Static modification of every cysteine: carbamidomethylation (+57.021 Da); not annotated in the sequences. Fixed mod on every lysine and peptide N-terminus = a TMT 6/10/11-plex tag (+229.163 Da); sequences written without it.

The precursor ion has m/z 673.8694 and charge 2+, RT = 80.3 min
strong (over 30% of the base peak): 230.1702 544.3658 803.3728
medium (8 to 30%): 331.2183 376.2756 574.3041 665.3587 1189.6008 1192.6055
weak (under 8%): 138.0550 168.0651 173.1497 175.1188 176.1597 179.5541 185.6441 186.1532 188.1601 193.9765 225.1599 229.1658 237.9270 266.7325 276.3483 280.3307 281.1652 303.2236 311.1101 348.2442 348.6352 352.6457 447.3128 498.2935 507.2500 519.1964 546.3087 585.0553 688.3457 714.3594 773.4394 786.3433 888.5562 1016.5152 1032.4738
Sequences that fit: {"TNENDPAK": "99%"}
Calculated mass: 1345.7243 Da; Protein match: Small ribosomal subunit protein mS29 (DAP3, P51398); Location: 51-58; Species: Homo sapiens
Labelled peaks: {"y3": 544.3658, "b5": 803.3728, "tag ion": 230.1702, "y1": 376.2756, "b3": 574.3041, "p-NH3^2+": 665.3587, "b1": 331.2183, "y7": 1016.5152, "a3": 546.3087, "b5-NH3": 786.3433, "a1": 303.2236, "y2": 447.3128, "b4": 688.3457, "y5": 773.4394}

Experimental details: The sample was prepared from Homo sapiens. Experimental condition: material: lung tissue; clinical group: never-smoker lung adenocarcinoma without EGFR or ALK alteration; extract: tryptic peptides, high-pH reversed-phase fraction, global proteome; fraction: 19. The sample was digested using trypsin. Instrument used: Q Exactive. Fragmentation used: HCD.